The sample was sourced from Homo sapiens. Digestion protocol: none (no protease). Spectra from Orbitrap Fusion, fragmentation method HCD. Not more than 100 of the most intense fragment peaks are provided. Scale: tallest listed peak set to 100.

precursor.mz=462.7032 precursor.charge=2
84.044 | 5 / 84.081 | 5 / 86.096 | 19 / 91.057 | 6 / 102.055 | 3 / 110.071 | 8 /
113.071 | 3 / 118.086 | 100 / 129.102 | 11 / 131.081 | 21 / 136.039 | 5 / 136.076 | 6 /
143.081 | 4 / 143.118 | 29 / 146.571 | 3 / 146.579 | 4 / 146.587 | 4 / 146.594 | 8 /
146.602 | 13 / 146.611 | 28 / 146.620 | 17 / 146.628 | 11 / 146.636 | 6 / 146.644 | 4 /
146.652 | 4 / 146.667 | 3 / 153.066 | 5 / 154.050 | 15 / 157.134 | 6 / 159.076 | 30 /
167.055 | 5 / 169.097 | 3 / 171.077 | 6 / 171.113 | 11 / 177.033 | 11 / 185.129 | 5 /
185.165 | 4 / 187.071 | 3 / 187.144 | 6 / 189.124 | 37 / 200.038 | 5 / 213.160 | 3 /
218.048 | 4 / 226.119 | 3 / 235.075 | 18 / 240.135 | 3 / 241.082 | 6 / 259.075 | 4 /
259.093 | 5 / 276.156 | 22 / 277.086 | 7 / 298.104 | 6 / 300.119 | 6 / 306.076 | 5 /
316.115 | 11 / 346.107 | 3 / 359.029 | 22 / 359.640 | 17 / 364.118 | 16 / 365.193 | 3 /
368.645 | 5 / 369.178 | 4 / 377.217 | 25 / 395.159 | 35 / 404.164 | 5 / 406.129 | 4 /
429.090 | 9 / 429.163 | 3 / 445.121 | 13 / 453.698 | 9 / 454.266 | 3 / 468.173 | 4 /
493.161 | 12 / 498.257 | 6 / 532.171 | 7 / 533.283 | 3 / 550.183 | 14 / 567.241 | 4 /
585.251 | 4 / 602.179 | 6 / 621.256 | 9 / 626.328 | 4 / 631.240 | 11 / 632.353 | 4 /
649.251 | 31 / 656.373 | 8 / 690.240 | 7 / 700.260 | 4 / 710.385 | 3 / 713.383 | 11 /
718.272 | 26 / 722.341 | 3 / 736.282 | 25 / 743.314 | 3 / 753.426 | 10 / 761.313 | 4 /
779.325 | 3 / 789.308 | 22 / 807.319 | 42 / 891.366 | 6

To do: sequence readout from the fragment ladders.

The neutral mass calculated from the precursor m/z 462.7032 and charge 2+ is 923.392 Da.

The y ladder begins at 19.018 (water plus a proton) and is read from the C-terminus:
y1 118.086: +99.068 = V
y2 189.124: +71.038 = A
y3 276.156: +87.032 = S
MH+ exceeds the last y ion by 648.24, corresponding to a stretch of undetermined residues

b series, read from the N-terminus, beginning at a proton (1.007):
b2 235.075: +234.068 = a gap that fits C + M, or M(+15.99) + S (order open)
b3 364.118: +129.043 = E
b4 493.161: +129.043 = E
b5 550.183: +57.022 = G
b6 649.251: +99.068 = V
b7 736.282: +87.031 = S
b8 807.319: +71.037 = A
The gap from the last b ion to the whole peptide (MH+, less water) is 99.07, which corresponds to V

Partial sequence: (234.068 Da)EEGVSAV.

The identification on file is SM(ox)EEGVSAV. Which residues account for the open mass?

The gap of 234.068 is SM(ox), calculated 234.067.
The whole peptide comes to 923.391 Da, against 923.392 measured.

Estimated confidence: 0.99
Fragment matches: 118.086 y1, 189.124 y2, 276.156 y3, 235.075 b2, 364.118 b3, 493.161 b4, 550.183 b5, 649.251 b6, 736.282 b7, 807.319 b8, 171.113 y2-H2O, 171.077 b2-CH4SO, 300.119 b3-CH4SO, 346.107 b3-H2O, 429.163 b4-CH4SO, 532.171 b5-H2O, 585.251 b6-CH4SO, 631.240 b6-H2O, 718.272 b7-H2O, 789.308 b8-H2O, 621.256 a6, 779.325 a8, 453.698 parent-H2O(2+), 298.104 int EEG-H2O, 316.115 int EEG, 406.129 int M(ox)EE, 84.044 imm E-H2O, 102.055 imm E